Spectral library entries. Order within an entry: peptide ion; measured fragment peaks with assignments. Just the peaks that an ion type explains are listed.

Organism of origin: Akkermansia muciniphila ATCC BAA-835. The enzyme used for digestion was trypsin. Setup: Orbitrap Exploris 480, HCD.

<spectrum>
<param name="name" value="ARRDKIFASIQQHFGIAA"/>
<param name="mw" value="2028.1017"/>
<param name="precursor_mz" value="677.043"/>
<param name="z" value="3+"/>
<data>
  <pt productMz="101.071" intensity="9" label="immonium Q"/>
  <pt productMz="110.071" intensity="62" label="immonium H"/>
  <pt productMz="120.081" intensity="29" label="immonium F"/>
  <pt productMz="161.092" intensity="12" label="y2"/>
  <pt productMz="250.141" intensity="20" label="b4++"/>
  <pt productMz="389.217" intensity="8" label="FGIA internal"/>
  <pt productMz="444.264" intensity="8" label="b7++"/>
  <pt productMz="479.780" intensity="9" label="b8++"/>
  <pt productMz="579.840" intensity="9" label="b10++"/>
  <pt productMz="610.347" intensity="19" label="b5-NH3"/>
  <pt productMz="643.871" intensity="28" label="b11++"/>
  <pt productMz="671.370" intensity="19" label="prec-NH3+++"/>
  <pt productMz="707.899" intensity="100" label="b12++"/>
  <pt productMz="776.431" intensity="45" label="b13++"/>
  <pt productMz="878.479" intensity="20" label="b15++"/>
</data>
</spectrum>
Chance of being right: 0.99

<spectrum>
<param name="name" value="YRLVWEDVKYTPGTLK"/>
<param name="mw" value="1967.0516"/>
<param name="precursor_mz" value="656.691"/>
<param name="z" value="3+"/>
<data>
  <pt productMz="102.055" intensity="5" label="immonium E"/>
  <pt productMz="129.102" intensity="100" label="y1-H2O"/>
  <pt productMz="130.087" intensity="10" label="y1-NH3"/>
  <pt productMz="136.076" intensity="12" label="immonium Y"/>
  <pt productMz="147.113" intensity="20" label="y1"/>
  <pt productMz="159.092" intensity="9" label="immonium W"/>
  <pt productMz="260.197" intensity="7" label="y2"/>
  <pt productMz="454.268" intensity="15" label="y8++"/>
  <pt productMz="497.312" intensity="5" label="y5-H2O"/>
  <pt productMz="503.801" intensity="12" label="y9++"/>
  <pt productMz="515.320" intensity="33" label="y5"/>
  <pt productMz="532.326" intensity="12" label="b4"/>
  <pt productMz="616.370" intensity="17" label="y6"/>
  <pt productMz="650.692" intensity="6" label="prec-H2O+++"/>
  <pt productMz="651.028" intensity="11" label="prec-H2O+++ isotope"/>
  <pt productMz="651.364" intensity="18" label="prec-H2O+++ 2nd isotope"/>
  <pt productMz="667.847" intensity="4" label="b10-H2O++"/>
  <pt productMz="676.855" intensity="7" label="b10++"/>
  <pt productMz="718.399" intensity="12" label="b5"/>
  <pt productMz="727.377" intensity="6" label="b11++"/>
  <pt productMz="761.417" intensity="9" label="y7-H2O"/>
  <pt productMz="779.430" intensity="49" label="y7"/>
  <pt productMz="845.933" intensity="6" label="b14-H2O++"/>
  <pt productMz="847.446" intensity="14" label="b6"/>
  <pt productMz="907.524" intensity="14" label="y8"/>
  <pt productMz="962.474" intensity="80" label="b7"/>
  <pt productMz="1061.542" intensity="30" label="b8"/>
  <pt productMz="1189.645" intensity="4" label="b9"/>
</data>
</spectrum>
Chance of being right: 0.99

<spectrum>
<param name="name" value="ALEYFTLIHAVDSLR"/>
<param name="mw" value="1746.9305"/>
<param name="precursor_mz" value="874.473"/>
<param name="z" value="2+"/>
<data>
  <pt productMz="102.055" intensity="9" label="immonium E"/>
  <pt productMz="110.071" intensity="12" label="immonium H"/>
  <pt productMz="120.081" intensity="19" label="immonium F"/>
  <pt productMz="136.076" intensity="14" label="immonium Y"/>
  <pt productMz="157.134" intensity="29" label="a2"/>
  <pt productMz="173.129" intensity="8" label="SL-CO internal"/>
  <pt productMz="175.119" intensity="18" label="y1"/>
  <pt productMz="185.129" intensity="36" label="b2"/>
  <pt productMz="201.124" intensity="12" label="SL internal"/>
  <pt productMz="314.172" intensity="35" label="b3"/>
  <pt productMz="375.236" intensity="28" label="y3"/>
  <pt productMz="399.217" intensity="8" label="y7++"/>
  <pt productMz="477.234" intensity="13" label="b4"/>
  <pt productMz="490.262" intensity="10" label="y4"/>
  <pt productMz="562.825" intensity="10" label="y10++"/>
  <pt productMz="589.337" intensity="12" label="y5"/>
  <pt productMz="660.368" intensity="37" label="y6"/>
  <pt productMz="707.338" intensity="10" label="b6-H2O"/>
  <pt productMz="717.891" intensity="20" label="y12++"/>
  <pt productMz="725.349" intensity="10" label="b6"/>
  <pt productMz="782.413" intensity="14" label="y13++"/>
  <pt productMz="797.428" intensity="100" label="y7"/>
  <pt productMz="820.428" intensity="15" label="b7-H2O"/>
  <pt productMz="838.440" intensity="9" label="b7"/>
  <pt productMz="865.466" intensity="9" label="prec-H2O++"/>
  <pt productMz="910.512" intensity="65" label="y8"/>
  <pt productMz="933.508" intensity="8" label="b8-H2O"/>
  <pt productMz="1023.596" intensity="39" label="y9"/>
  <pt productMz="1124.644" intensity="64" label="y10"/>
  <pt productMz="1271.714" intensity="39" label="y11"/>
  <pt productMz="1434.780" intensity="16" label="y12"/>
  <pt productMz="1563.819" intensity="8" label="y13"/>
</data>
</spectrum>
Chance of being right: 0.99

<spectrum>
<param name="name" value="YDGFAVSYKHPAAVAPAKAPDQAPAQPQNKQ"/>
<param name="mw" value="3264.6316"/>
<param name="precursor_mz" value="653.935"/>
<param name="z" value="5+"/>
<data>
  <pt productMz="101.071" intensity="32" label="immonium Q"/>
  <pt productMz="136.076" intensity="14" label="immonium Y"/>
  <pt productMz="141.102" intensity="9" label="PA-CO internal"/>
  <pt productMz="147.076" intensity="7" label="y1"/>
  <pt productMz="169.097" intensity="14" label="PA internal"/>
  <pt productMz="226.119" intensity="10" label="QP internal"/>
  <pt productMz="243.146" intensity="7" label="NK internal"/>
  <pt productMz="251.102" intensity="6" label="a2"/>
  <pt productMz="275.172" intensity="5" label="y2"/>
  <pt productMz="279.097" intensity="6" label="b2"/>
  <pt productMz="297.155" intensity="18" label="QAP internal"/>
  <pt productMz="307.667" intensity="42" label="y5++"/>
  <pt productMz="336.120" intensity="6" label="b3"/>
  <pt productMz="340.162" intensity="6" label="PQN internal"/>
  <pt productMz="389.216" intensity="11" label="y3"/>
  <pt productMz="412.183" intensity="7" label="APDQ internal"/>
  <pt productMz="447.233" intensity="10" label="y8-NH3++"/>
  <pt productMz="455.740" intensity="12" label="y8++"/>
  <pt productMz="468.257" intensity="13" label="PQNK internal"/>
  <pt productMz="597.303" intensity="9" label="y5-NH3"/>
  <pt productMz="614.326" intensity="100" label="y5"/>
  <pt productMz="668.819" intensity="9" label="b12++"/>
  <pt productMz="704.340" intensity="14" label="b13++"/>
  <pt productMz="719.698" intensity="9" label="b21+++"/>
  <pt productMz="725.365" intensity="14" label="y6-NH3"/>
  <pt productMz="753.875" intensity="14" label="b14++"/>
  <pt productMz="762.386" intensity="13" label="b22+++"/>
  <pt productMz="786.065" intensity="23" label="b23+++"/>
  <pt productMz="789.392" intensity="28" label="b15++"/>
  <pt productMz="842.100" intensity="6" label="b25+++"/>
  <pt productMz="842.432" intensity="11" label="b25+++ isotope"/>
  <pt productMz="873.446" intensity="7" label="b17++"/>
  <pt productMz="893.451" intensity="7" label="y8-NH3"/>
  <pt productMz="910.474" intensity="10" label="y8"/>
  <pt productMz="1150.532" intensity="8" label="b10-H2O"/>
  <pt productMz="1178.586" intensity="6" label="b23++"/>
</data>
</spectrum>
Chance of being right: 0.99